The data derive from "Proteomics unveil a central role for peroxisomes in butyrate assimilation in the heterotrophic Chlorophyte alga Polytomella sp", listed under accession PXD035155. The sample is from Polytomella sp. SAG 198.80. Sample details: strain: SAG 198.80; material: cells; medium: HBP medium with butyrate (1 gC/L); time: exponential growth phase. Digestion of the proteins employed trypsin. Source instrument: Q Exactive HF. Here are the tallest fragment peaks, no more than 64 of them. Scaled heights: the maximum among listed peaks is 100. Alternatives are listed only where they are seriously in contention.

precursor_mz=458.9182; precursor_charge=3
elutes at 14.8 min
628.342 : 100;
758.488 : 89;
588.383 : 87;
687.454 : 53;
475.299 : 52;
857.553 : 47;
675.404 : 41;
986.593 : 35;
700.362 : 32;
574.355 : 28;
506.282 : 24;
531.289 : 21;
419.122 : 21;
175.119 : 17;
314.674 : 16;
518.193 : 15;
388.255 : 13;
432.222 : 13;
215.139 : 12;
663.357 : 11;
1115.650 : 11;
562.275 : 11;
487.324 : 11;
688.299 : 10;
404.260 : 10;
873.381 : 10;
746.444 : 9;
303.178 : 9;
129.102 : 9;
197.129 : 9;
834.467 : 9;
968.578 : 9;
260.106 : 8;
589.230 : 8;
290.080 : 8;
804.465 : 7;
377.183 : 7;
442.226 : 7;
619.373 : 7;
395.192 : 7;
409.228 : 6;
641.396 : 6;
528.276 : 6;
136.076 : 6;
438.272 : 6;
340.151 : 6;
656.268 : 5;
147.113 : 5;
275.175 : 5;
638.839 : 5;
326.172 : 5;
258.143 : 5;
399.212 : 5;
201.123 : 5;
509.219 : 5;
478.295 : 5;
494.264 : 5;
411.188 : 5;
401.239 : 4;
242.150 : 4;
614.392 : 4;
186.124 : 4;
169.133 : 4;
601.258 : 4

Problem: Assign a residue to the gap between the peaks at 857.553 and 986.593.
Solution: It works out to 129.040, which fits glutamate (E) (residue mass 129.043).

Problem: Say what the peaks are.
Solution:
* 175.12 = y1+
* 260.11 = b2+
* 290.08 = int C[Carbamidomethyl]E
* 404.26 = y3+
* 419.12 = int C[Carbamidomethyl]EE
* 475.30 = y4+
* 518.19 = b4+
* 588.38 = y5+
* 687.45 = y6+
* 688.30 = b6+
* 758.49 = y7+
* 857.55 = y8+
* 968.58 = y9-H2O+
* 986.59 = y9+
* 1115.65 = y10+

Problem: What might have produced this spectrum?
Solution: VC[Carbamidomethyl]EEVAVIATKR
Confidence: 99%

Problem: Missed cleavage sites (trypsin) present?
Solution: The missed-cleavage count is 1, with no cut after K11.

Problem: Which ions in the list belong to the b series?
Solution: b2, b4 and b6.

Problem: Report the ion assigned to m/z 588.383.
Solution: m/z 588.383 corresponds to y5+, i.e. the last 5 residues (IATKR), charge 1+.

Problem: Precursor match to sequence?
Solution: Taking 458.9185 as the calculated m/z, the error equals -0.7 ppm.